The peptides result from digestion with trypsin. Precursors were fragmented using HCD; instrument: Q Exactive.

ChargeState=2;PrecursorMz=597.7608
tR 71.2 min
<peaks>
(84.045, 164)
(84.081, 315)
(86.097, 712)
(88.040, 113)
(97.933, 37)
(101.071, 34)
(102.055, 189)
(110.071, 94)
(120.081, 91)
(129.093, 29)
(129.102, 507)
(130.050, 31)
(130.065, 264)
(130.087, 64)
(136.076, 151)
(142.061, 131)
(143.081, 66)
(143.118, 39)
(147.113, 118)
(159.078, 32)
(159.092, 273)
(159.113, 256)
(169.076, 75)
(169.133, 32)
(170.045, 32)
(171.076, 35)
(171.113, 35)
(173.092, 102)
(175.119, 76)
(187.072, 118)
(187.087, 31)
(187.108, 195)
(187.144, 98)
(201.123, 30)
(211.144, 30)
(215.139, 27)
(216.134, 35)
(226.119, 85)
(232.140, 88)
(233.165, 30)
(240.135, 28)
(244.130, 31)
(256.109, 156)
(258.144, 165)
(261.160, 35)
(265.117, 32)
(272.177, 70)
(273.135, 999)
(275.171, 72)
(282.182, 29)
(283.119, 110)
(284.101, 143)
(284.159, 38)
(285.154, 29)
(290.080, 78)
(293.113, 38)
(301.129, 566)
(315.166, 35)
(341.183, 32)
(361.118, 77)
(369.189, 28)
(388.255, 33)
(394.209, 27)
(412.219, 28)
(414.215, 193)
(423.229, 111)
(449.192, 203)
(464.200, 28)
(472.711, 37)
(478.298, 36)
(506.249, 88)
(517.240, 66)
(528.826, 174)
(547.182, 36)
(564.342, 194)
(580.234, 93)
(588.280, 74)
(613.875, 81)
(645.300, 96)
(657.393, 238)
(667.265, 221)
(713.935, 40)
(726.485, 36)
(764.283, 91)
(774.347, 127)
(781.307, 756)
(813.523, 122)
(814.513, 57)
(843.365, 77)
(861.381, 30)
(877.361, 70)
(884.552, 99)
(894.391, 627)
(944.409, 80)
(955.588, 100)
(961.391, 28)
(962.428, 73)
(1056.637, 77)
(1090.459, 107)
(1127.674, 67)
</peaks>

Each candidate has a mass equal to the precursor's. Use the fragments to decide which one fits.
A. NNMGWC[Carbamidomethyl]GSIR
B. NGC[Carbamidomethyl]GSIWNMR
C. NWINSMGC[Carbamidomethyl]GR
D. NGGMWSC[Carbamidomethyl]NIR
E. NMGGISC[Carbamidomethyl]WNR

Answer C: NWINSMGC[Carbamidomethyl]GR. Counting the matched b and y ions gives 1 for A, 1 for B, 9 for C, 1 for D and 1 for E.

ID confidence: 0.99
Peaks accounted for: L/I immonium at 86.097 | W immonium at 159.092 | y1+ at 175.119 | y2+ at 232.140 | a2+ at 273.135 | b2-H2O+ at 283.119 | b2-NH3+ at 284.101 | b2+ at 301.129 | int INS at 315.166 | b3+ at 414.215 | y4+ at 449.192 | y5+ at 580.234 | y6+ at 667.265 | y7-NH3+ at 764.283 | y7+ at 781.307 | y8-NH3+ at 877.361 | y8+ at 894.391